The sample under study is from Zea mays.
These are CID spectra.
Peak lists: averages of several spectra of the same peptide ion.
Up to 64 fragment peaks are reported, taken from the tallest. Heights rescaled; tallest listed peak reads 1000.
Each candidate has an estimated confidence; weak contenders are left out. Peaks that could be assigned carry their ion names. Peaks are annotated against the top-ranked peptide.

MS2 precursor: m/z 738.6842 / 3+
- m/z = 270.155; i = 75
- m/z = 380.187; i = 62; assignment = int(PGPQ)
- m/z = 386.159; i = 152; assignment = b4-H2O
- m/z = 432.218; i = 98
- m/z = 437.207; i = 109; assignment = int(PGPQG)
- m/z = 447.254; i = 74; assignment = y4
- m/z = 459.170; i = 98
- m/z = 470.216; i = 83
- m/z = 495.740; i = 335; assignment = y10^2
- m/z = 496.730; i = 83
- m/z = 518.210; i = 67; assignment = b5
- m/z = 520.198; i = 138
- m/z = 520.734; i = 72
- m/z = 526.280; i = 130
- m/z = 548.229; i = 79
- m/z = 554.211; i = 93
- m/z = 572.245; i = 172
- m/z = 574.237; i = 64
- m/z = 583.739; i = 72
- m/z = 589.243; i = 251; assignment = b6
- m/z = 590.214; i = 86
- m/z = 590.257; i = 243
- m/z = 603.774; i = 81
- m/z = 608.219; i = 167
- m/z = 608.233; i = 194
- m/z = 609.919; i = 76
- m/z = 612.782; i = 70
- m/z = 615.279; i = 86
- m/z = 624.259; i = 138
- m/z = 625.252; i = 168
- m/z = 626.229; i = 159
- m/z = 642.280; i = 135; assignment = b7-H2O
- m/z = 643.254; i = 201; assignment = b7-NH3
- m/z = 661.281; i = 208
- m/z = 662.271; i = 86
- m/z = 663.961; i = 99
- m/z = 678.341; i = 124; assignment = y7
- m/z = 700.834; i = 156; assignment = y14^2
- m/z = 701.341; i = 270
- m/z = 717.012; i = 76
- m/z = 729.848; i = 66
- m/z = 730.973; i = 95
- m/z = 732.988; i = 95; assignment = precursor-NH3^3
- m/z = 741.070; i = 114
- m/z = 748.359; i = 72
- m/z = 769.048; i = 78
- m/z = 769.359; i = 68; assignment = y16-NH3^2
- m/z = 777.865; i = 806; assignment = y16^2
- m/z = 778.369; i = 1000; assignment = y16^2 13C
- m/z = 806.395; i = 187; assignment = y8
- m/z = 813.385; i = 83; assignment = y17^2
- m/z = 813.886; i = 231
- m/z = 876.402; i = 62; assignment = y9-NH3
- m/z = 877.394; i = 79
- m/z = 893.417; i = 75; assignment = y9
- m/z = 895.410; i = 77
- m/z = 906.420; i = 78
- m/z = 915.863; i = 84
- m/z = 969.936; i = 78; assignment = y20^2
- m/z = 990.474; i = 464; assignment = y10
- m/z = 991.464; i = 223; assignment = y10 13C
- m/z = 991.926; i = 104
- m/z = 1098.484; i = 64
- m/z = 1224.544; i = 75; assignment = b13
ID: SSTQNAAPGPQGQPSQSGSNVSK
Reliability: fairly confident, 90%
PTMs: none
Chemical formula: C88H144N30O37
Explained intensity: 51%
Backbone bonds with an ion: 10 of 22
Residues the ladder does not order: S1-T3, Q4-N5, P8-G9, P10-Q13, S17-S19, N20-K23